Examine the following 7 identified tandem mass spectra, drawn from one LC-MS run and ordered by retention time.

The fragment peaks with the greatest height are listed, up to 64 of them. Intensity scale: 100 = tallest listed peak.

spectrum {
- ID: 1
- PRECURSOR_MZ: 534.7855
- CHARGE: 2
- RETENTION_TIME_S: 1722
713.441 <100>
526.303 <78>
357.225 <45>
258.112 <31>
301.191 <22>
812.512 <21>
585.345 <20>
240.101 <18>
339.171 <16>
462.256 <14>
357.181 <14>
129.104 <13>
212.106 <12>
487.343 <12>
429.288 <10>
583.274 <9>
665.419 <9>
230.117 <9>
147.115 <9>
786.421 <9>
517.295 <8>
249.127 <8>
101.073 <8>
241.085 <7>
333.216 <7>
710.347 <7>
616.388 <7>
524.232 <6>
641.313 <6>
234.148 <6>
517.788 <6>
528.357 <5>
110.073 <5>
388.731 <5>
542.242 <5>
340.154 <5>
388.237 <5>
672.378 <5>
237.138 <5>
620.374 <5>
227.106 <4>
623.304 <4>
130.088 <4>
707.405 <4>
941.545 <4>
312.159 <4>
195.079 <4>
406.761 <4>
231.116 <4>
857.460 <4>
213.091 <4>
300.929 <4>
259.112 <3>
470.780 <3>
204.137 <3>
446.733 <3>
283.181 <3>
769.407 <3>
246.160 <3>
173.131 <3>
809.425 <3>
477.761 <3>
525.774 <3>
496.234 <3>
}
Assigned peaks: y2 +AR = 246.160, y5 +PIE = 585.345, y6 +S = 672.378, y7 +N = 786.421, y8 +A = 857.460, y9++ +P = 477.761, b2 +NP = 212.106, b2-NH3 = 195.079, p-H2O++ = 525.774
First choice: NPANSPIEAR, probability 0.90
Modified residues: none
Formula: C44H73N15O16
Residues whose order the peaks leave open: P6-E8, A9-R10

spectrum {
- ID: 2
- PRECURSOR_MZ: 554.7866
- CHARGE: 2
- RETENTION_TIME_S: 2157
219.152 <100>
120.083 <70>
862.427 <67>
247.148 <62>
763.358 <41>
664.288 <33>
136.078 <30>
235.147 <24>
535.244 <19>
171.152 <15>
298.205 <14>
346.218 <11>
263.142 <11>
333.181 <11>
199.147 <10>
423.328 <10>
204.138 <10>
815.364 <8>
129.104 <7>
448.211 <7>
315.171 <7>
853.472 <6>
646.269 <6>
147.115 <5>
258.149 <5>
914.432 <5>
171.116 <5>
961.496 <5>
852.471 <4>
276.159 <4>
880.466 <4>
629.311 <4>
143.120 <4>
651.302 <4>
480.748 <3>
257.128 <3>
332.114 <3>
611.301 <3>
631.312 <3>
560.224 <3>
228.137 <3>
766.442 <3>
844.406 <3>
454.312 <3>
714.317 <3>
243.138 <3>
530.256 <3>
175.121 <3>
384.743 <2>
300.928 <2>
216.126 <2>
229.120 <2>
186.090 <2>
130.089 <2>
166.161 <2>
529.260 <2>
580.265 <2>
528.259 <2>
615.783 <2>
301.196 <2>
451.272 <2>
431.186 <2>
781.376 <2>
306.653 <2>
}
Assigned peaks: y1 +K = 147.115, y2 +G = 204.138, y3 +E = 333.181, y4 +D = 448.211, y5 +S = 535.244, y6 +E = 664.288, y7 +V = 763.358, y8 +V = 862.427, y9 +V = 961.496, b2 +FV = 247.148, b3 +V = 346.218, y1-H2O = 129.104, y1-NH3 = 130.089, y3-H2O = 315.171, y4-NH3 = 431.186, a2 = 219.152, internal VV-CO = 171.152, internal VV = 199.147, internal VE = 229.120, internal ESD = 332.114, immonium F = 120.083
First choice: FVVVESDEGK, probability 0.99
Modified residues: none
Formula: C49H77N11O18
Residues whose order the peaks leave open: none

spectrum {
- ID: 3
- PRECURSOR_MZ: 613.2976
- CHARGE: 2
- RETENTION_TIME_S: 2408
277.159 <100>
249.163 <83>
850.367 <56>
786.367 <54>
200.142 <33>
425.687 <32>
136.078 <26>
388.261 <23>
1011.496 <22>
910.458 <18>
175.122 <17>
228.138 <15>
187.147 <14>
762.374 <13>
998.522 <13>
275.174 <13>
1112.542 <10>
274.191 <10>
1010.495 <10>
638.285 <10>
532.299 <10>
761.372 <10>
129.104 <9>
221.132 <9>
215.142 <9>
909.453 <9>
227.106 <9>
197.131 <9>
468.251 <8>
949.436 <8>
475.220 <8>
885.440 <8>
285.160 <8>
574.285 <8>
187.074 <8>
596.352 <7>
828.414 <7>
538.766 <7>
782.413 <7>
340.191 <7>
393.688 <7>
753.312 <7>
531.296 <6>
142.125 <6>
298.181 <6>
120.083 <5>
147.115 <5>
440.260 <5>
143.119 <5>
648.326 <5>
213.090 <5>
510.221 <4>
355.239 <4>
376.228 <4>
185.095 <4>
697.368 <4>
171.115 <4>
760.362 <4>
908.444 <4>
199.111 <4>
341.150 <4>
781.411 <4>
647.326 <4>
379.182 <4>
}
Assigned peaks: y1 +R = 175.122, y3 +GM[+15.9949] = 379.182, y4 +M = 510.221, y5 +Q = 638.285, y6 +D = 753.312, y7 +P = 850.367, y7++ = 425.687, y8 +V = 949.436, y8++ = 475.220, b2 +LY = 277.159, b3 +V = 376.228, y5-CH4SO = 574.285, y7-CH4SO = 786.367, y7-CH4SO++ = 393.688, y8-CH4SO = 885.440, a2 = 249.163, internal PD-CO = 185.095, internal VP = 197.131, internal PD = 213.090, internal PDQ = 341.150, immonium Y = 136.078
First choice: LYVPDQMGM[+15.9949]R, probability 0.85; alternatively LYVPDQM[+15.9949]GMR, probability 0.10
These differ only in where the modification sits.
Modified residues: oxidation on M9
Formula: C52H84N14O16S2
Residues whose order the peaks leave open: L1-Y2, G8-M9
Probable second peptide in the scan: NIGIMAHVDAGK (2+), giving y1 = 147.115, b2 = 228.138, y3 = 275.174, b3 = 285.160, y7 = 697.368, y8 = 828.414, y10 = 998.522

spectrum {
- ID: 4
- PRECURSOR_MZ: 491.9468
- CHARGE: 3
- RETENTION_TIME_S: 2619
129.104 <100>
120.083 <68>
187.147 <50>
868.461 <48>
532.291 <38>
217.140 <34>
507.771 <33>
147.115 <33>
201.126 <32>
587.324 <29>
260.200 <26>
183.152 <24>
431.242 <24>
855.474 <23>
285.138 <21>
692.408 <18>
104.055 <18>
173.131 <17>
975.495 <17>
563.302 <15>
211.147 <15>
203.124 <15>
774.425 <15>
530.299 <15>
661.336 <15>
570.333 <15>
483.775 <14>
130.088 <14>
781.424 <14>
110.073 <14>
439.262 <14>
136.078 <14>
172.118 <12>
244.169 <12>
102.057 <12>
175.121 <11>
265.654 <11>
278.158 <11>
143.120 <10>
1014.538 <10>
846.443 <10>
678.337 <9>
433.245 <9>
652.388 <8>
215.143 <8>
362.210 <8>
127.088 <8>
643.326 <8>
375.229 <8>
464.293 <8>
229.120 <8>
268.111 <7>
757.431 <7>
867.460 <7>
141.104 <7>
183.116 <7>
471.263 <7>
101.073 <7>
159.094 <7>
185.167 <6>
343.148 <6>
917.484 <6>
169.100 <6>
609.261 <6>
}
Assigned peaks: y1 +K = 147.115, y4 +GTG = 362.210, y5 +A = 433.245, y6 +P = 530.299, y6++ = 265.654, y7 +G = 587.324, y9 +GI = 757.431, b4 = 471.263, b5 +V = 570.333, b7 +FG = 774.425, y1-H2O = 129.104, y1-NH3 = 130.088, immonium F = 120.083
First choice: KNDIVFGIGPAGTGK, probability 0.99
Modified residues: none
Formula: C66H108N18O20
Residues whose order the peaks leave open: K1-I4, G12-G14

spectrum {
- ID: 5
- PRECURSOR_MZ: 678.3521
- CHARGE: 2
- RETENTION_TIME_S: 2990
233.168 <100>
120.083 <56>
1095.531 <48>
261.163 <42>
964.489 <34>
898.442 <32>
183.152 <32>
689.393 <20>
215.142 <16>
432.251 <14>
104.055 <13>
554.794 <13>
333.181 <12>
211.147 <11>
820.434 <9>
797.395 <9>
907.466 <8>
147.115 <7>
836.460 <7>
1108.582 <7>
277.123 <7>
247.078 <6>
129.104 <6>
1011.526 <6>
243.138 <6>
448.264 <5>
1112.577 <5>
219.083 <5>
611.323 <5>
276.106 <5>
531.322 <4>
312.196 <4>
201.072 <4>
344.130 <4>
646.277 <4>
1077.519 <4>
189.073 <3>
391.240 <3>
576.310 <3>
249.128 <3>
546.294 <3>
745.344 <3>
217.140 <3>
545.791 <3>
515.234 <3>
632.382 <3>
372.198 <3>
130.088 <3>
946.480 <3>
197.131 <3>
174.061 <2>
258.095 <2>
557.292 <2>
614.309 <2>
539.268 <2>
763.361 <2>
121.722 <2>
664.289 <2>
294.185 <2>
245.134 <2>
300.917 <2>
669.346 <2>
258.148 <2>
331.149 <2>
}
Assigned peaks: y1 +K = 147.115, y3 +GE = 333.181, y4 +V = 432.251, y5 +V = 531.322, y7 +GT = 689.393, y8 +M = 820.434, y9 +S = 907.466, y10 +G = 964.489, y11 +M = 1095.531, b2 +FI = 261.163, y1-H2O = 129.104, y1-NH3 = 130.088, y2-H2O = 258.148, y10-H2O = 946.480, y11-H2O = 1077.519, y11-H2O++ = 539.268, a2 = 233.168, p-H2O++ = 669.346, internal MG = 189.073, internal SM-H2O = 201.072, internal IM-CO = 217.140, internal SM = 219.083, internal IM = 245.134, internal MGS-H2O = 258.095, internal MGS = 276.106, immonium M = 104.055, immonium F = 120.083
First choice: FIMGSMGTVVGEK, probability 0.90
Modified residues: none
Formula: C59H98N14O18S2
Residues whose order the peaks leave open: F1-I2, G7-T8, G11-E12
Probable second peptide in the scan: MDPITGEYGPFK (2+), giving b2 = 247.078, y2 = 294.185, b3 = 344.130, y3 = 391.240, y4 = 448.264, y5 = 611.323, y7 = 797.395, y8 = 898.442, y9 = 1011.526, y10 = 1108.582

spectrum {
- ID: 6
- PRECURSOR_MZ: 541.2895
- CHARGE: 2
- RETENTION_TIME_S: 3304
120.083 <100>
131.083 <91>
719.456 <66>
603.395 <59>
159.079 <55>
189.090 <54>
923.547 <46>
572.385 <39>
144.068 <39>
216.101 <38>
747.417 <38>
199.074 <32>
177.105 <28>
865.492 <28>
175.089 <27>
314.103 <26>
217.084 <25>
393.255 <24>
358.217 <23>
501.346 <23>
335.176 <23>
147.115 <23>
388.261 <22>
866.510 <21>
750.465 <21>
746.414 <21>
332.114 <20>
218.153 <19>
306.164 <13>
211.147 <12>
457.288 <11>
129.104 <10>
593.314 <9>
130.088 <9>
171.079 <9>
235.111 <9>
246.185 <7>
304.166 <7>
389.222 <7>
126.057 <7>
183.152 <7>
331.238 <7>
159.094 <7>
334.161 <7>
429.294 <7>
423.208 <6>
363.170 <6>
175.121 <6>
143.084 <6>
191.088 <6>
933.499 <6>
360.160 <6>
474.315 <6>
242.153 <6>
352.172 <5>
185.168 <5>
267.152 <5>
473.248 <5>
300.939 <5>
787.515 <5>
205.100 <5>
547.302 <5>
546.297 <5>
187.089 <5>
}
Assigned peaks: y1 +K = 147.115, y2 +V = 246.185, y3 +F = 393.255, y5 +PI = 603.395, y6 +F = 750.465, y7 +D = 865.492, b2 +DT = 217.084, b3 +D = 332.114, y1-H2O = 129.104, y1-NH3 = 130.088, b2-H2O = 199.074, b3-H2O = 314.103, a2 = 189.090, internal FPI = 358.217, internal DFP = 360.160, internal PIFV = 457.288, internal DFPI = 473.248, immonium F = 120.083
First choice: DTDFPIFVK, probability 0.99
Modified residues: none
Formula: C52H76N10O15
From protein: DNA topoisomerase 4 subunit A (parC, A0AAW8RC34)
Position in protein: 535-543
Residues whose order the peaks leave open: D1-T2, P5-I6

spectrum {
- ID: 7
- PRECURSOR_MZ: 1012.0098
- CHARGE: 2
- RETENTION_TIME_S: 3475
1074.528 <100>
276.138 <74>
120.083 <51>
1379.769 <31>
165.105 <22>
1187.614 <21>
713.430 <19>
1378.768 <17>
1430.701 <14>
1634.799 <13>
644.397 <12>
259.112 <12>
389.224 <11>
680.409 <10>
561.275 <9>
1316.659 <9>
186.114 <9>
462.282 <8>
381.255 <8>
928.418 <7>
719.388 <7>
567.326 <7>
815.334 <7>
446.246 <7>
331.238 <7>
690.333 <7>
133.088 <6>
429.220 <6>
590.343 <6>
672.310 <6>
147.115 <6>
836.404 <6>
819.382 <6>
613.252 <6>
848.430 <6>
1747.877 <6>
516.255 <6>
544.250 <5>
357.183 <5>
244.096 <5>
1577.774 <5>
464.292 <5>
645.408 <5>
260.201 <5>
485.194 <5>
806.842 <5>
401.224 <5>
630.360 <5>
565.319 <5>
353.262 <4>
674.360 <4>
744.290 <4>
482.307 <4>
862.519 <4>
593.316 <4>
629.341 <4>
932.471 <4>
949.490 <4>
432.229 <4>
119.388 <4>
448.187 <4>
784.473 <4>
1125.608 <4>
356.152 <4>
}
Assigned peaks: y1 +K = 147.115, y2 +L = 260.201, y3 +A = 331.238, y4 +M = 462.282, y5 +Q = 590.343, y6 +E = 719.388, y7 +E = 848.430, y9 +PE = 1074.528, y10 +L = 1187.614, y11 +E = 1316.659, y12 +N = 1430.701, y13 +F = 1577.774, y14 +G = 1634.799, y15 +L = 1747.877, b2 +FQ = 276.138, b3 +L = 389.224, b4 +G = 446.246, b5 +F = 593.316, b7 +NE = 836.404, b8 +L = 949.490, b2-NH3 = 259.112, b4-NH3 = 429.220, b6-NH3 = 690.333, b7-NH3 = 819.382, b8-NH3 = 932.471, a5 = 565.319, internal NE = 244.096, internal PEE = 356.152, internal NEL = 357.183, internal LGFN = 432.229, internal GFNE = 448.187, internal PEEE = 485.194, internal PEEEQ = 613.252, immonium F = 120.083
First choice: FQLGFNELPEEEQMALK, probability 0.99
Modified residues: none
Formula: C91H139N21O29S
From protein: Ribonucleoside-diphosphate reductase subunit beta (nrdF, A0A2R7ZUB4)
Position in protein: 204-220
Residues whose order the peaks leave open: F1-Q2, P9-E10

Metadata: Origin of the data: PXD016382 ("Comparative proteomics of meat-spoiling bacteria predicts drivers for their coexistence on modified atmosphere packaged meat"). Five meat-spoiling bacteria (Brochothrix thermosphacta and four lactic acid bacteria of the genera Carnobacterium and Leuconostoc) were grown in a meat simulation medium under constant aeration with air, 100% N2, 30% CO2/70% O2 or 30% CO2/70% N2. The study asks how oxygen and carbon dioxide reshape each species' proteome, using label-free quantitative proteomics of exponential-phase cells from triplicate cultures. Experimental condition: material: bacterial cells; medium: meat simulation medium; time: exponential growth phase. Protein digestion was performed with trypsin. The instrument in this experiment was Q Exactive HF-X; ions were fragmented by HCD.